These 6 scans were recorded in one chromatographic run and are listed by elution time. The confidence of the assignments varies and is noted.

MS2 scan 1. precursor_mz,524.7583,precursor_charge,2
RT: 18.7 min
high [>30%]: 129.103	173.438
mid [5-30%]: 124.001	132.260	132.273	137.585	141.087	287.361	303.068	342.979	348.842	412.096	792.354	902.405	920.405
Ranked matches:
- KQEMEQQK (90%)
Species: Mus musculus
Precursor neutral mass: 1047.502 Da
Residues whose order the peaks leave open: E3-Q7
Assignments:
m/z 129.103: y1-H2O
m/z 792.354: y6
m/z 902.405: b7
m/z 920.405: y7

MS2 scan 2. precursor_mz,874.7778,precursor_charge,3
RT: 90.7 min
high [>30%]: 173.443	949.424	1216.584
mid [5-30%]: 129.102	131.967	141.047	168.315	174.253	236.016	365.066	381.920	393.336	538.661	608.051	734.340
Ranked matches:
- LSKPFLPFSSQSSPAVSQSQESQR (60%)
- none of these (40%)
Precursor neutral mass: 2621.312 Da
Assignments:
m/z 734.340: y6
m/z 949.424: y8
m/z 1216.584: y11

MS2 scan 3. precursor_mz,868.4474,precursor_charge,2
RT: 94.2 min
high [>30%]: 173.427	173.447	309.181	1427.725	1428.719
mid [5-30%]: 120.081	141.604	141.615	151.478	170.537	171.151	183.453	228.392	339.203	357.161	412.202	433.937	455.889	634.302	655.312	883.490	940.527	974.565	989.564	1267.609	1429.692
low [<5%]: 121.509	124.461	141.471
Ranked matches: unidentified
Precursor neutral mass: 1734.880 Da

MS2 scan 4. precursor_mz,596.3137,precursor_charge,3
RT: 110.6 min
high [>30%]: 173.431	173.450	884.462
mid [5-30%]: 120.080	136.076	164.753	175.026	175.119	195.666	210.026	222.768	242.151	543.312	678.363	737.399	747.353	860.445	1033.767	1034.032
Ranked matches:
- APQVPANPQFFSLSQR (90%)
Species: Mus musculus
Precursor neutral mass: 1785.919 Da
Residues whose order the peaks leave open: A1-N7, P8-Q9, F11-Q15
Assignments:
m/z 120.080: F immonium
m/z 175.119: y1
m/z 678.363: b7
m/z 737.399: y6
m/z 884.462: y7

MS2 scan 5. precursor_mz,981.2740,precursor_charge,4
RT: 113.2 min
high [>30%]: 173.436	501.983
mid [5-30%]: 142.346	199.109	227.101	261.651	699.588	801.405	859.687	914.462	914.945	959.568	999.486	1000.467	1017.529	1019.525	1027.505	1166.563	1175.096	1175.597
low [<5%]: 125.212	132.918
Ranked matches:
- ILSGAVGAQLPKPPSLPLEPEPEPTVEASPTEASEQKK (60%)
- none of these (40%)
Precursor neutral mass: 3921.067 Da
Assignments:
m/z 801.405: y15²⁺
m/z 914.462: y17²⁺
m/z 1017.529: y9
m/z 1027.505: y19²⁺
m/z 1175.597: y11

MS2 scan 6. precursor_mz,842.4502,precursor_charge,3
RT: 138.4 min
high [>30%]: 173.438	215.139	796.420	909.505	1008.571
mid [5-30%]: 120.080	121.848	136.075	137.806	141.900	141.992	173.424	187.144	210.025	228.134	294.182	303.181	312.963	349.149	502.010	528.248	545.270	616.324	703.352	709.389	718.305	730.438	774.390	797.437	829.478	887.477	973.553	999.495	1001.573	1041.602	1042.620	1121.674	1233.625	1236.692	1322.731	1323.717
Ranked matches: no peptide assigned
Precursor neutral mass: 2524.329 Da
Part of the spectrum fits: TLFSNIVLSGGSTLFK, charge 2, m/z 842.47; its peaks: b2 215.139, y2 294.182, y7 709.389, y8 796.420, y9 909.505, y10 1008.571, y13 1322.731

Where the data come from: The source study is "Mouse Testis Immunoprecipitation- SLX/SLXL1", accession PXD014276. Organism: Mus musculus. Experimental condition: material: testis lysate; treatment: SLX/SLXL1 antibody immunoprecipitation. Protein digestion was performed with trypsin. Fragmented using HCD.